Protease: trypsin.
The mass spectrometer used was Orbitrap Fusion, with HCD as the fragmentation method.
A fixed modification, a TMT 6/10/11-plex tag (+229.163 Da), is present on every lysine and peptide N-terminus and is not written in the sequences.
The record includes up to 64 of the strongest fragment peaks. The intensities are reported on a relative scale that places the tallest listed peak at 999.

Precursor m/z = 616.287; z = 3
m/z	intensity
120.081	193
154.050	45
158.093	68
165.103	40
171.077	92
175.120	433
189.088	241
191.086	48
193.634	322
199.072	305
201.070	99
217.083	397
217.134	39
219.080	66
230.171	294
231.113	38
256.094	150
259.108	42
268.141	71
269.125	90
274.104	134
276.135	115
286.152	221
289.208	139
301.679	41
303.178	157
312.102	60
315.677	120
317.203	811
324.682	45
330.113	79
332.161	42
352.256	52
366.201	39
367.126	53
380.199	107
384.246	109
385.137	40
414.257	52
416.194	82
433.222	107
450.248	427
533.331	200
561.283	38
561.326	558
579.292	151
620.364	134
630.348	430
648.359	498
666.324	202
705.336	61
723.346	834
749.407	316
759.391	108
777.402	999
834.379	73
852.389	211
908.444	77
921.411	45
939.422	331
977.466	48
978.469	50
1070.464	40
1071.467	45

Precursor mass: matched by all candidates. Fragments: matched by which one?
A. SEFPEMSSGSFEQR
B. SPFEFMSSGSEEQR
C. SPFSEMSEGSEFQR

C

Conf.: high, 99%
Explained peaks: 175.120 y1, 303.178 y2, 450.248 y3, 579.292 y4, 666.324 y5, 723.346 y6, 852.389 y7, 939.422 y8, 1070.464 y9, 317.203 b1, 414.257 b2, 561.326 b3, 648.359 b4, 777.402 b5, 908.444 b6, 158.093 y1-NH3, 286.152 y2-NH3, 433.222 y3-NH3, 561.283 y4-H2O, 705.336 y6-H2O, 834.379 y7-H2O, 921.411 y8-H2O, 630.348 b4-H2O, 759.391 b5-H2O, 977.466 b7-H2O, 289.208 a1, 533.331 a3, 620.364 a4, 749.407 a5, 189.088 internal SE-CO, 191.086 internal MS-CO, 199.072 internal SE-H2O, 201.070 internal MS-H2O, 217.083 internal SE, 219.080 internal MS, 256.094 internal SEG-H2O, 274.104 internal SEG, 276.135 internal FQ, 332.161 internal PFS, 120.081 immonium F, 230.171 whole tag, 978.469 b7-H2O isotope, 1071.467 y9 isotope